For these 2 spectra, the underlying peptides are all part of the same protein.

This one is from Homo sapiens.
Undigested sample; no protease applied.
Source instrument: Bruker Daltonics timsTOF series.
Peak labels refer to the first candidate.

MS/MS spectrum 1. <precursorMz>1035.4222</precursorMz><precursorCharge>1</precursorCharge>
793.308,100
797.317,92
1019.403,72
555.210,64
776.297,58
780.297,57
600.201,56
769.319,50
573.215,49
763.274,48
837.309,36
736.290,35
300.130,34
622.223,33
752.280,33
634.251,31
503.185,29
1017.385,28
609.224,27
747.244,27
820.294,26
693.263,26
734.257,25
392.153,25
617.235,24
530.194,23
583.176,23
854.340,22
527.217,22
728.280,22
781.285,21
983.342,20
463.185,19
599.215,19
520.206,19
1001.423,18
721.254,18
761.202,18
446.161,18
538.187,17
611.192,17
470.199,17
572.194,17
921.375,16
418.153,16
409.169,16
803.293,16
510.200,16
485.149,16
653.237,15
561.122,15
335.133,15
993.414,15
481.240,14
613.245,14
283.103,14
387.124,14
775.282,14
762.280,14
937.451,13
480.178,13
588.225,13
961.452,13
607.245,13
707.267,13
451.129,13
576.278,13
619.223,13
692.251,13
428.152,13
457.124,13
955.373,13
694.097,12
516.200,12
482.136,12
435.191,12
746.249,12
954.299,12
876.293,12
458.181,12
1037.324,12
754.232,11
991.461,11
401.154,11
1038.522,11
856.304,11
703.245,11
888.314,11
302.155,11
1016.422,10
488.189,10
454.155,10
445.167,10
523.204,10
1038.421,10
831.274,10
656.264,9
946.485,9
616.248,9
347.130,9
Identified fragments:
| m/z | ion |
|---|---|
| 516.20 | y4 |
| 573.22 | y5 +G |
| 736.29 | y6 +Y |
| 793.31 | y7 +G |
| 921.38 | y8 +Q |
| 300.13 | b3 +NQG |
| 463.19 | b4 +Y |
| 520.21 | b5 +G |
| 634.25 | b6 +N |
| 797.32 | b7 +Y |
| 854.34 | b8 +G |
| 776.30 | y7-NH3 |
| 445.17 | b4-H2O |
| 446.16 | b4-NH3 |
| 503.19 | b5-NH3 |
| 616.25 | b6-H2O |
| 617.24 | b6-NH3 |
| 780.30 | b7-NH3 |
| 837.31 | b8-NH3 |
| 435.19 | a4 |
| 769.32 | a7 |
| 1017.39 | parent-H2O |
| 335.13 | int YGN |
| 392.15 | int GYGN |
Peptide call: NQGYGNYGY
How sure: probable

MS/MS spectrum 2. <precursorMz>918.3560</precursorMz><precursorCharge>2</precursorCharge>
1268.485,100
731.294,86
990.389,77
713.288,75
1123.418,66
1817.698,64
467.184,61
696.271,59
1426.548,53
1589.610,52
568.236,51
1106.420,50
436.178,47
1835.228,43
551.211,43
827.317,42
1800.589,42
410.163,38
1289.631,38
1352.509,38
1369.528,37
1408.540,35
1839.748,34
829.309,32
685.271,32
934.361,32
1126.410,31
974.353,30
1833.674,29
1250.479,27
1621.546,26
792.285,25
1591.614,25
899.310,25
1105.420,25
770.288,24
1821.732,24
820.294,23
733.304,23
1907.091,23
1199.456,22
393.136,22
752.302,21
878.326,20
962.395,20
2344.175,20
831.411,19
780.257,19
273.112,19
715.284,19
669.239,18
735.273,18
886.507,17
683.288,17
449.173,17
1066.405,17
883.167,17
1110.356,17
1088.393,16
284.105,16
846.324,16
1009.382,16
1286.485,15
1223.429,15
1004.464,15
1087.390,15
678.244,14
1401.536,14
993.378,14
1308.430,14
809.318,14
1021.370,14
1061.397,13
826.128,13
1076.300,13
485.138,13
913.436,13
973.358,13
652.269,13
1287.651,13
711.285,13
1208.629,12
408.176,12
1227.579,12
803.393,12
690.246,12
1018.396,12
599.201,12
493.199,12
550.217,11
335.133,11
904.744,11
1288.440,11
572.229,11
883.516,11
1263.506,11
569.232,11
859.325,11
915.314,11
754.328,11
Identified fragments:
| m/z | ion |
|---|---|
| 410.16 | y3 +YNN |
| 467.18 | y4 +G |
| 568.24 | y5 +T |
| 731.29 | y6 +Y |
| 846.32 | y7 +D |
| 1009.38 | y8 +Y |
| 1066.41 | y9 +G |
| 1123.42 | y10 +G |
| 1286.49 | y11 +Y |
| 273.11 | b3 +SQG |
| 436.18 | b4 +Y |
| 493.20 | b5 +G |
| 550.22 | b6 +G |
| 713.29 | b7 +Y |
| 770.29 | b8 +G |
| 827.32 | b9 +G |
| 990.39 | b10 +Y |
| 1105.42 | b11 +D |
| 1268.49 | b12 +Y |
| 1369.53 | b13 +T |
| 1426.55 | b14 +G |
| 1589.61 | b15 +Y |
| 393.14 | y3-NH3 |
| 449.17 | y4-H2O |
| 551.21 | y5-NH3 |
| 829.31 | y7-NH3 |
| 1106.42 | y10-NH3 |
| 696.27 | b7-NH3 |
| 752.30 | b8-H2O |
| 809.32 | b9-H2O |
| 973.36 | b10-NH3 |
| 1087.39 | b11-H2O |
| 1088.39 | b11-NH3 |
| 1250.48 | b12-H2O |
| 1352.51 | b13-NH3 |
| 1408.54 | b14-H2O |
| 962.40 | a10 |
| 335.13 | int GYN |
| 569.23 | y5 iso1 |
Peptide call: SQGYGGYGGYDYTGYNN
How sure: confident

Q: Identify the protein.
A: Heterogeneous nuclear ribonucleoprotein D0 (HNRNPD, Q14103).

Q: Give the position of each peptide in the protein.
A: NQGYGNYGY (299-307), SQGYGGYGGYDYTGYNN (309-325).

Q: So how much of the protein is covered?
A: Coverage 7% (26/355 residues).